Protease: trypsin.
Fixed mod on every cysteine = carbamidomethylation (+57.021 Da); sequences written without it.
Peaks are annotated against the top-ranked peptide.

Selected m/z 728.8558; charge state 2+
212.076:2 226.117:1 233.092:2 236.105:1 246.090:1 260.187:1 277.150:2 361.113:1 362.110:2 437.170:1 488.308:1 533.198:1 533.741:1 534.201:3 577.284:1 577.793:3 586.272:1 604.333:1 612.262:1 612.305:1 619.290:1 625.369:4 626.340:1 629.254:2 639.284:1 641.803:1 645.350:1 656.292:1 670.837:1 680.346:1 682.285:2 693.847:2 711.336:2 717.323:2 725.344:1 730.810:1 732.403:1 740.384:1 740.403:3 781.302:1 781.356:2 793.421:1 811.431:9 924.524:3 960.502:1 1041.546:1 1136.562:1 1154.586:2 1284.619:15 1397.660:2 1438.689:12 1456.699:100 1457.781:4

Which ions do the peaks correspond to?
y4 = 488.308 | b5 = 533.198 | b10-NH3(2+) = 534.201 | y5 = 625.369 | b6-NH3 = 629.254 | b7 = 717.323 | y6 = 740.403 | y7-H2O = 793.421 | y7 = 811.431 | y8 = 924.524 | y10-NH3 = 1136.562 | y11 = 1284.619

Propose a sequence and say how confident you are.
ATMNDLADHDLLK
Estimated probability: 0.99
Next best: none close

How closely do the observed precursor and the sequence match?
The mass error is -3.9 ppm, as the calculated m/z is 728.8587.

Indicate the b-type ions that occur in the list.
b5 and b7.